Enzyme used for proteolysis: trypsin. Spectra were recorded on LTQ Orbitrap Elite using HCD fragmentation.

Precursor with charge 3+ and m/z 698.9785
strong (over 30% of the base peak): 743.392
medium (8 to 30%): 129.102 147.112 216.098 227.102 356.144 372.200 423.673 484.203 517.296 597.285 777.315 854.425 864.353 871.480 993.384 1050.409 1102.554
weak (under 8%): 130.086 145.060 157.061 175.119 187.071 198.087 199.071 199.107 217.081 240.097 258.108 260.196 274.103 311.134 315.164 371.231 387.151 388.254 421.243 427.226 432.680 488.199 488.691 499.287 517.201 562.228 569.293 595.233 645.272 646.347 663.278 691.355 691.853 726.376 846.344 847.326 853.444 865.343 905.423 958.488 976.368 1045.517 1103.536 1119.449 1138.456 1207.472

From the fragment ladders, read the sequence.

Given a precursor m/z of 698.9785 and a charge of 3+, the neutral mass equals 2093.914 Da.

Take water plus a proton (19.018) as the start and read the y series from the C-terminus:
y1 147.112: +128.094 = K
y2 260.196: +113.084 = L/I
y3 388.254: +128.058 = Q
y4 517.296: +129.042 = E
y5 646.347: +129.051 = E
y6 743.392: +97.045 = P
y8 958.488: +215.096 = a gap consistent with N + T, or Q + S
y9 1045.517: +87.029 = S
y10 1102.554: +57.037 = G
The last y ion falls 992.37 short of MH+, which corresponds to a gap (residues unknown)

b series | from N-terminus | start H+ (1.007):
b? 315.164: +314.157 = a gap consistent with K + W, or Q + W
b? 562.228: +247.064 = a gap consistent with C(+57.02) + S
b? 663.278: +101.050 = T
b? 777.315: +114.037 = N
b? 864.353: +87.038 = S
b? 993.384: +129.031 = E
b? 1050.409: +57.025 = G

What the steps support is [gap 314.157][gap 247.064]TNSEGS[gap 215.096]PEEQLK; they leave the rest open. L is written for L/I.

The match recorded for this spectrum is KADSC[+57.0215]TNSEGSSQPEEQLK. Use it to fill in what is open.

Gap 314.157 -> KAD (314.159)
Gap 247.064 -> SC[+57.0215] (247.063)
Gap 215.096 -> SQ (215.091)
The whole peptide comes to 2093.917 Da, against 2093.914 measured.

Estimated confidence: 0.99
Matched peaks: 129.102 y(1)-18; 130.086 y(1)-17; 145.060 internal GS; 147.112 y(1); 187.071 internal AD; 198.087 internal TN-18; 199.071 internal SE-18; 199.107 internal PE-28; 216.098 internal TN; 217.081 internal SE; 227.102 internal PE; 240.097 internal EQ-18; 258.108 internal EQ; 260.196 y(2); 274.103 internal ADS; 315.164 b(3); 356.144 internal PEE; 371.231 y(3)-17; 372.200 y(6)(2+); 387.151 internal EEQ; 388.254 y(3); 423.673 b(8)-18(2+); 427.226 y(7)-18(2+); 432.680 b(8)(2+); 484.203 internal QPEE; 488.199 b(9)-18(2+); 488.691 b(9)-17(2+); 499.287 y(4)-18; 517.201 b(10)-17(2+); 517.296 y(4); 562.228 b(5); 597.285 internal PEEQL; 645.272 b(6)-18; 646.347 y(5); 663.278 b(6); 726.376 y(6)-17; 743.392 y(6); 777.315 b(7); 846.344 b(8)-18; 847.326 b(8)-17; 853.444 y(7)-18; 854.425 y(7)-17; 864.353 b(8); 958.488 y(8); 976.368 b(9)-17; 993.384 b(9); 1045.517 y(9); 1050.409 b(10); 1102.554 y(10); 1119.449 b(11)-18; 1207.472 b(12)-17